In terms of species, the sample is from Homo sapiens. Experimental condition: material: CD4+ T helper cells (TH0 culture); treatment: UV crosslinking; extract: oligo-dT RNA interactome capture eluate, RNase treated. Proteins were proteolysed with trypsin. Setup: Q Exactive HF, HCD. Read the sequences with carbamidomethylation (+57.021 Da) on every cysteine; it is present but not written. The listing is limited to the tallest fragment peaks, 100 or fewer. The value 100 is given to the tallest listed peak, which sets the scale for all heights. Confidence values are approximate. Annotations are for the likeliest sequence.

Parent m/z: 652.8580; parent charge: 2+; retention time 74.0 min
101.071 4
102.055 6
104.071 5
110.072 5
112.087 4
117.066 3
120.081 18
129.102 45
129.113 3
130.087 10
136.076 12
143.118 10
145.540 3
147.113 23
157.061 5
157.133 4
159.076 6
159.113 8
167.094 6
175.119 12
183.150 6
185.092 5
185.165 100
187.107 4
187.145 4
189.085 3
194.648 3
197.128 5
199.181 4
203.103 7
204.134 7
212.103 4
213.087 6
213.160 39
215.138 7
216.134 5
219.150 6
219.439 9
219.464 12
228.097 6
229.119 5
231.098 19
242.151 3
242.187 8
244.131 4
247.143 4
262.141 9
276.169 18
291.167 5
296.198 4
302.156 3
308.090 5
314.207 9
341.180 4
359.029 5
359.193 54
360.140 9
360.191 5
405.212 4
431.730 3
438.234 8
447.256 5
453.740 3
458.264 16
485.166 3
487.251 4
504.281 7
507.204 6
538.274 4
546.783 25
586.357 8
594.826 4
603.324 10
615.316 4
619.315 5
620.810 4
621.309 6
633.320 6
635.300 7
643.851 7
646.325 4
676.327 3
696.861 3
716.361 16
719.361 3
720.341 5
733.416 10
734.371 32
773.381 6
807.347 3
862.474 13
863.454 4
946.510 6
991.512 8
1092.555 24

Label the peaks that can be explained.
147.11: y1 +K
262.14: y2 +D
359.19: y3 +P
458.26: y4 +V
586.36: y5 +K
733.42: y6 +F
862.47: y7 +E
991.51: y8 +E
1092.56: y9 +T
546.78: y9++
603.32: y10++ +I
213.16: b2 +VI
314.21: b3 +T
719.36: b6 +EEF
129.10: y1-H2O
130.09: y1-NH3
244.13: y2-H2O
341.18: y3-H2O
487.25: y8-H2O++
538.27: y9-NH3++
296.20: b3-H2O
185.17: a2
643.85: precursor-H2O++
185.09: internal-PD-CO
187.15: internal-IT-CO
197.13: internal-VP
203.10: internal-TE-CO
213.09: internal-PD
215.14: internal-IT
231.10: internal-TE
276.17: internal-FK
360.14: internal-TEE
405.21: internal-EFK
504.28: internal-EFKV
102.06: immonium E
120.08: immonium F

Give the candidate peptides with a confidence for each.
- VITEEFKVPDK (confidence 99%)

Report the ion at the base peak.
m/z 185.165 is identified as a2, representing the first 2 residues (VI), charge 1+, minus CO.

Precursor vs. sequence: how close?
Theory gives m/z 652.8585; the error is then -0.7 ppm.